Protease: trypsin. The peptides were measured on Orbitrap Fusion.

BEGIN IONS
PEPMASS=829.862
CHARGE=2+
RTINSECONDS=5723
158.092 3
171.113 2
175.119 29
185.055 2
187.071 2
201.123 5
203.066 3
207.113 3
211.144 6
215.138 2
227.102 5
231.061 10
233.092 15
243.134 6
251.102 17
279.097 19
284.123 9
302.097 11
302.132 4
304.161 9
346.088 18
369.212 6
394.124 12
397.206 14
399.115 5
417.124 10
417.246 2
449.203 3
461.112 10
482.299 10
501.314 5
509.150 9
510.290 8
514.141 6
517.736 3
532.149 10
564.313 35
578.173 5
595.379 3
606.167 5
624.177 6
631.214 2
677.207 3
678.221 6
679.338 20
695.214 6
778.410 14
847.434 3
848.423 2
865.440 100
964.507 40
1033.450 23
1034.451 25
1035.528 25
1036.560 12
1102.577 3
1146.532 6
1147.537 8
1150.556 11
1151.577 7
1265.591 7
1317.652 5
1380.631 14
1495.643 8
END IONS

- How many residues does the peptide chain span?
  Length: 14 residues.

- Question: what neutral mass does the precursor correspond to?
  1657.709 Da; that is (m/z − 1.00728) times 2.

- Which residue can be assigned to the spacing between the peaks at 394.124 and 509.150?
  With a residue mass of 115.027, aspartate (D) matches the gap of 115.026.

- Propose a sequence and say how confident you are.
  YDDDDAVSVDFIER
Confidence in the match: 0.99
Competing matches: none

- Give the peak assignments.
  y(7) = 865.440, y(8) = 964.507, y(4) = 564.313, y(1) = 175.119, y(5) = 679.338, b(2) = 279.097, internal-DDD = 346.088, a(2) = 251.102, y(6) = 778.410, y(12) = 1380.631, b(3) = 394.124, internal-DDA = 302.097, internal-DD = 231.061, internal-DDDA = 417.124, internal-DDDD = 461.112, internal-SVD-H2O = 284.123, b(4) = 509.150, y(2) = 304.161, y(13) = 1495.643, y(11) = 1265.591, internal-IE = 243.134, b(5) = 624.177, b(6) = 695.214, b(5)-H2O = 606.167, internal-SVD = 302.132, b(6)-H2O = 677.207, y(1)-NH3 = 158.092, internal-SVDF = 449.203, internal-DD-CO = 203.066, y(7)-H2O = 847.434, internal-DA = 187.071, internal-IE-CO = 215.138, internal-AV = 171.113, y(3) = 417.246
Probably mixed in: LPEGILPC(cam)C(cam)DVINR/2 at m/z 828.41, with b(2) = 211.144, b(4) = 397.206, y(4) = 501.314, b(5) = 510.290, y(8) = 1033.450, y(9) = 1146.532